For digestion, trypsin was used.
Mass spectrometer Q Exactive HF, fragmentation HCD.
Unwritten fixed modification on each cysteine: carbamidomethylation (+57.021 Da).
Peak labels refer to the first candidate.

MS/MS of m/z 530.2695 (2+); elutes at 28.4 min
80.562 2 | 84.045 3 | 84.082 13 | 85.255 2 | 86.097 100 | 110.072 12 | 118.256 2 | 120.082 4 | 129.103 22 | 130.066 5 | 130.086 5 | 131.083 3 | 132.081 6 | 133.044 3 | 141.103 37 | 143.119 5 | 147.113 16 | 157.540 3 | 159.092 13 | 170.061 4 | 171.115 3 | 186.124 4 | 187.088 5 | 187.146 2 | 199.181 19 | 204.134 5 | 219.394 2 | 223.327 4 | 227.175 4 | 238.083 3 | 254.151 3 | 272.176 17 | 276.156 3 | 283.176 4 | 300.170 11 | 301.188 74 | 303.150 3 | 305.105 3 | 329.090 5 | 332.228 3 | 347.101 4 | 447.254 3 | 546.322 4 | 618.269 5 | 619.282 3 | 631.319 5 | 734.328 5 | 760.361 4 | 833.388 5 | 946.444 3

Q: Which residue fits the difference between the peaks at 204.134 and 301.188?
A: The spacing comes out at 97.054. That corresponds to proline (P), residue mass 97.053.

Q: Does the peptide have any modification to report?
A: None.

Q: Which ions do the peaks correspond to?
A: 147.113 -> y1 +K, 204.134 -> y2 +G, 301.188 -> y3 +P, 631.319 -> y6 +CGI, 760.361 -> y7 +E, 946.444 -> y8 +W, 300.170 -> b2 +IW, 129.103 -> y1-H2O, 130.086 -> y1-NH3, 186.124 -> y2-H2O, 283.176 -> y3-H2O, 272.176 -> a2, 329.090 -> ECG-H2O internal, 347.101 -> ECG internal, 84.045 -> Imm-E-H2O, 84.082 -> Imm-K-NH3, 86.097 -> Imm-L/I, 133.044 -> Imm-C(cam), 159.092 -> Imm-W

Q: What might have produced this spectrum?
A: IWECGIPGK 99%

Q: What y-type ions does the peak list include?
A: y1, y2, y3, y6, y7 and y8.

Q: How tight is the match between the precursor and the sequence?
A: Since the calculated m/z is 530.2682, the error works out to +2.4 ppm.

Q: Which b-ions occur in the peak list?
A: b2.